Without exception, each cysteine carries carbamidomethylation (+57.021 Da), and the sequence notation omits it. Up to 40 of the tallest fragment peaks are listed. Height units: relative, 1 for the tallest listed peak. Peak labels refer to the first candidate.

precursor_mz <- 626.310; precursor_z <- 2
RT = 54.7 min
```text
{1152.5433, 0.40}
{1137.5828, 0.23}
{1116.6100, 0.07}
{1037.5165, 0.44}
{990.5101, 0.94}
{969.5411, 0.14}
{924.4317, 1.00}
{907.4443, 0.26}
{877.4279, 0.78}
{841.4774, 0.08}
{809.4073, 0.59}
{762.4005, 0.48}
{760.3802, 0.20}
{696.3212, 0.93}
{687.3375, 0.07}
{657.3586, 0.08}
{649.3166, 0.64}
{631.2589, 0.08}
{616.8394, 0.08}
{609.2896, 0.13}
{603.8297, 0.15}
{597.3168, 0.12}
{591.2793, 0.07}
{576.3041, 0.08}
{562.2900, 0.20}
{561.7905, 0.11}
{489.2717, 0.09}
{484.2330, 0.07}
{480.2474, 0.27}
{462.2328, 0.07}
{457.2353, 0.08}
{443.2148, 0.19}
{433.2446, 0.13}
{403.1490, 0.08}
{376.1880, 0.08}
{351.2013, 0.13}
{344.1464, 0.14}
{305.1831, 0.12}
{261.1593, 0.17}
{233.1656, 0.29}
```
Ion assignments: 351.2013 is y3+ +GFK; 480.2474 is y4+ +E; 609.2896 is y5+ +E; 696.3212 is y6+ +S; 809.4073 is y7+ +I; 924.4317 is y8+ +D; 1037.5165 is y9+ +I; 1152.5433 is y10+ +D; 443.2148 is b4+; 462.2328 is y4-H2O+; 591.2793 is y5-H2O+; 344.1464 is int(DID); 403.1490 is int(SEEG)
Peptide call: VDIDISEEGFK (almost certain)
Modifications: none; Calculated mass: 1250.6030 Da; Matched intensity: 43%; Bond coverage: 8 of 10; Cleavage: one end was not made by the enzyme; Stretches of unproven order: G9-K11

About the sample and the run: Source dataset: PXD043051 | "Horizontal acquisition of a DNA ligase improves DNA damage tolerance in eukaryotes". The sample was sourced from Adineta vaga. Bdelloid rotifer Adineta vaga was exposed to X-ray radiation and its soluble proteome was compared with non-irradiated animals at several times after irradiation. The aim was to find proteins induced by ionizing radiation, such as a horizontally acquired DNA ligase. Recorded for this sample: material: whole animal soluble protein extract. The protease used was trypsin. Recorded on timsTOF Pro.